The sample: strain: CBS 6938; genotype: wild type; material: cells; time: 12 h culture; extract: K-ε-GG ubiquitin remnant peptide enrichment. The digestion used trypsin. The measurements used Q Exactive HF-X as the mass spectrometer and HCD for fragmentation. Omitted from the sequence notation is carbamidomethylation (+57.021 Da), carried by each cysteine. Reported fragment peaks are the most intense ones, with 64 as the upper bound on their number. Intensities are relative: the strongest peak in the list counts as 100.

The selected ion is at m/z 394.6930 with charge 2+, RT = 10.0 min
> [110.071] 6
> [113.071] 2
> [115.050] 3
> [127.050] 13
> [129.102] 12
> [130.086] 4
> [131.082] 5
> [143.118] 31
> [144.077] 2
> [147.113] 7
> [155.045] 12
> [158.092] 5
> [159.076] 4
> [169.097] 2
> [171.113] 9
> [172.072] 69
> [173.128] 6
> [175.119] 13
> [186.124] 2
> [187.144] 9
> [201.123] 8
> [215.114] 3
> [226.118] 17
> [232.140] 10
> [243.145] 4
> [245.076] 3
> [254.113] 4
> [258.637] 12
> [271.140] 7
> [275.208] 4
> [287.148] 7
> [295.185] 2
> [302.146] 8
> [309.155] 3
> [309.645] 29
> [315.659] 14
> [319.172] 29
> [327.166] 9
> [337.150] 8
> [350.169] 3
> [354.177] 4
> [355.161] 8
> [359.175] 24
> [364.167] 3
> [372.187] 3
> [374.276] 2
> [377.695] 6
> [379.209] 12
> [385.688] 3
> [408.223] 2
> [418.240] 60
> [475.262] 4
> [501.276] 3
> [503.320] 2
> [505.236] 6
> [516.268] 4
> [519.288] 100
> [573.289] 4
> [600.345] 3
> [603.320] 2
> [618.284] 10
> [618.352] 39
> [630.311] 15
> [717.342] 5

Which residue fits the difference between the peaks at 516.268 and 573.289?
They sit 57.021 apart, and that matches glycine (G) (residue mass 57.021).

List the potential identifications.
ASGGHFGR - 0.99

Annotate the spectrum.
y1+ (175.119); y2+ (232.140); y3+ (379.209); y4+ (516.268); y4++ (258.637); y5+ (573.289); y5++ (287.148); y6+ (630.311); y6++ (315.659); y7+ (717.342); y7++ (359.175); b2+ (159.076); y1-NH3+ (158.092); y2-NH3+ (215.114); y7-H2O++ (350.169); a2+ (131.082); precursor-H2O++ (385.688); imm(H) (110.071)